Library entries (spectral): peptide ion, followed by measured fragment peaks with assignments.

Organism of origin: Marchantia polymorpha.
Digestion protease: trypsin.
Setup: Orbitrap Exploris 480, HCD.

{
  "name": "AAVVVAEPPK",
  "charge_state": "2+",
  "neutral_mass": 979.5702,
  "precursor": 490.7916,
  "mz": [129.054, 129.066, 129.102, 130.086, 131.070, 143.081, 143.118, 147.076, 147.113, 149.080, 157.061, 159.076, 159.091, 171.113, 171.149, 175.119, 197.128, 199.144, 226.155, 227.103, 228.097, 242.150, 244.165, 270.181, 298.139, 300.155, 313.223, 323.207, 341.218, 452.249, 470.260, 541.297, 609.351, 640.365, 683.388, 734.421, 739.433, 757.424, 831.460, 838.502],
  "RelativeIntensity": [22, 23, 51, 32, 68, 191, 39, 28, 66, 57, 21, 21, 25, 55, 206, 21, 135, 122, 22, 23, 34, 316, 140, 39, 23, 22, 35, 35, 999, 66, 41, 151, 21, 364, 26, 21, 243, 35, 31, 60],
  "assignment": ["", "", "y1-H2O", "y1-NH3", "", "b2", "int AV-CO", "", "y1", "", "", "", "", "int AV", "int VV-CO", "", "", "int VV", "y2-H2O", "int EP", "", "b3", "y2", "int AVV", "int AEP", "int VAE", "a4", "b4-H2O", "b4", "y4-H2O", "y4", "y5", "", "b7", "", "", "y7", "", "", "y8"]
}
Probability: 99%

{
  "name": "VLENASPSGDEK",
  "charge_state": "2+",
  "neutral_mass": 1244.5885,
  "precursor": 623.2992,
  "mz": [129.102, 130.086, 147.113, 161.092, 185.092, 185.165, 186.087, 213.159, 215.139, 226.082, 243.133, 244.092, 258.144, 276.155, 297.118, 315.130, 316.648, 339.129, 342.202, 357.140, 357.176, 384.151, 391.182, 428.214, 444.171, 448.203, 486.183, 535.235, 573.213, 614.276, 632.287, 701.310, 719.319, 790.356, 887.374, 904.398, 1015.430, 1033.441, 1044.406, 1146.527],
  "RelativeIntensity": [61, 45, 80, 43, 36, 999, 46, 469, 73, 80, 111, 73, 84, 125, 50, 65, 42, 49, 61, 186, 41, 39, 43, 41, 63, 117, 81, 94, 45, 101, 979, 71, 583, 258, 67, 382, 173, 512, 39, 74],
  "assignment": ["y1-H2O", "y1-NH3", "y1", "", "int SP", "a2", "int NA", "b2", "int LE-CO", "int EN-H2O", "int LE", "int EN", "y2-H2O", "y2", "int ENA-H2O", "int ENA", "y6++", "", "b3", "int PSGD", "int LEN", "", "y3", "int LENA", "", "y4", "int PSGDE", "y5", "", "y6-H2O", "y6", "y7-H2O", "y7", "y8", "y9-NH3", "y9", "y10-H2O", "y10", "", "y11"]
}
Probability: 99%